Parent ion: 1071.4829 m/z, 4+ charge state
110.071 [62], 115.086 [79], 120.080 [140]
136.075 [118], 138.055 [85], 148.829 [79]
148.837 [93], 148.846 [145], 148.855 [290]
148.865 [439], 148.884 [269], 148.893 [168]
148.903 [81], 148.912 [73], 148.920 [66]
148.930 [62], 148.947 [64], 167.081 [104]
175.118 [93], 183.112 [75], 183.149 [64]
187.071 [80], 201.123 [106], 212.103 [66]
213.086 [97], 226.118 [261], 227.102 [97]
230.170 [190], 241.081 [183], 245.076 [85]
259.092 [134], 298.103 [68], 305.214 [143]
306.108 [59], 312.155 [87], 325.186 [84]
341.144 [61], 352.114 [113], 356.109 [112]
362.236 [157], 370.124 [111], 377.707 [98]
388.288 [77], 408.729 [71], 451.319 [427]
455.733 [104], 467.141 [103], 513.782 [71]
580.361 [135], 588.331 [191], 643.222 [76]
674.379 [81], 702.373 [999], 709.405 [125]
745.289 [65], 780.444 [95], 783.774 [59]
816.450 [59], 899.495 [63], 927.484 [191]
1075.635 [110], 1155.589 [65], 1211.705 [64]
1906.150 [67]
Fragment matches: 451.319 y1 +K(tmtpro); 580.361 y2 +E; 709.405 y3 +E; 780.444 y4 +A; 362.236 b1 +(tmtpro)-G; 588.331 b3 +PE; 702.373 b4 +N; 927.484 b6 +PQ; 1155.589 b8 +VE; 1075.635 y7-H3PO4; 674.379 a4; 899.495 a6; 325.186 int. PQV; 341.144 int. PEN; 305.214 intact tag
Sequence: (tmtpro)-GPENPQVEVLS(ph)EEEGEEEEEEEDILS(ph)LAEEK(tmtpro)
Chance of being right: 90%
Modified residues: a TMTpro tag on the N-terminus, phosphorylation on S11, phosphorylation on S26 and a TMTpro tag on K31
Formula: C162[13C]14H280N36[15N]4O78P2
Mass error: +0.6 ppm
Explained intensity: 35%
Bonds covered: 9 of 30
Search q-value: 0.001
Source protein: Ubiquitin carboxyl-terminal hydrolase 34 (Usp34, Q6ZQ93)
Location: 2515-2545
Organism: Mus musculus
Residues the ladder does not order: P2-E3, P5-Q6, V7-E8, V9-L27

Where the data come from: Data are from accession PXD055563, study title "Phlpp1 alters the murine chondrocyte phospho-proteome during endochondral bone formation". The specimen is from Mus musculus. The sample: material: chondrocytes; extract: phosphopeptide enriched (Fe-NTA); fraction: 03. The enzyme used for digestion was trypsin. Instrument for these spectra: Orbitrap Fusion Lumos.